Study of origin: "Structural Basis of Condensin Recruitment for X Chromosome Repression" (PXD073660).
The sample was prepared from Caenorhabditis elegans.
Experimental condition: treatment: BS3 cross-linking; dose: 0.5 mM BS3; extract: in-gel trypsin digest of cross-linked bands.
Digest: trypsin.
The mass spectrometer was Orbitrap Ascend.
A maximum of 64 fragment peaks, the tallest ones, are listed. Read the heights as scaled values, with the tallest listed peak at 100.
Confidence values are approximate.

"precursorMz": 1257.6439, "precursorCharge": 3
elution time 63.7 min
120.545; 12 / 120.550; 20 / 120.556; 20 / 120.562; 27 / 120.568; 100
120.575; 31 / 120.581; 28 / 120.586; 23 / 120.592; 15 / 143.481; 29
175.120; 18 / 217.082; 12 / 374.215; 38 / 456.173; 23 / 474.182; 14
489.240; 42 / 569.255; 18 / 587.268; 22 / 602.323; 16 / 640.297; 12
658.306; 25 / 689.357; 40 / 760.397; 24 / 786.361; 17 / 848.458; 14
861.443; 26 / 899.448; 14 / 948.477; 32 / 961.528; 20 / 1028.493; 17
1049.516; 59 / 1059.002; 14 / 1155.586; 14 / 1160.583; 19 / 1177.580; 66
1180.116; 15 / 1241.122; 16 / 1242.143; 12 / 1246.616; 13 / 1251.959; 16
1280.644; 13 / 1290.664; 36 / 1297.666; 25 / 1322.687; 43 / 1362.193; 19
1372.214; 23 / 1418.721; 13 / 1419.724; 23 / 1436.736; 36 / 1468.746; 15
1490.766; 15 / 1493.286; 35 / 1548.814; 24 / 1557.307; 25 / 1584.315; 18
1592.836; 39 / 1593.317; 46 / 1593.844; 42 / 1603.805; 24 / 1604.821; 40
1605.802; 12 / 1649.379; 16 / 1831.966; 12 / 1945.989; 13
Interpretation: SEADALAQLEVGEDVKGIDIINAQ(+0.98)LQTSTASIDAQR
Confidence: 0.30
Alternatives: SEADALAQLEVGEDVKGIDIIN(+0.98)AQLQTSTASIDAQR - 0.25
Measured neutral mass: 3769.910 Da
Peak assignments (top candidate): y1 at 175.120, y3 at 374.215, y4 at 489.240, y5 at 602.323, y6 at 689.357, y7 at 760.397, y8 at 861.443, y9 at 948.477, y10 at 1049.516, y11 at 1177.580, y12 at 1290.664, y13 at 1419.724, y14 at 1490.766, y18 at 1945.989, y25++ at 1322.687, y26++ at 1372.214, y27++ at 1436.736, y28++ at 1493.286, y29++ at 1557.307, y30++ at 1592.836, y31++ at 1649.379, b2 at 217.082, b5 at 474.182, b6 at 587.268, b7 at 658.306, b8 at 786.361, b9 at 899.448, b10 at 1028.493, b24++ at 1241.122, b25++ at 1297.666, y29-NH3++ at 1548.814, y30-NH3++ at 1584.315, b5-H2O at 456.173, b6-H2O at 569.255, b7-H2O at 640.297, p-NH3+++ at 1251.959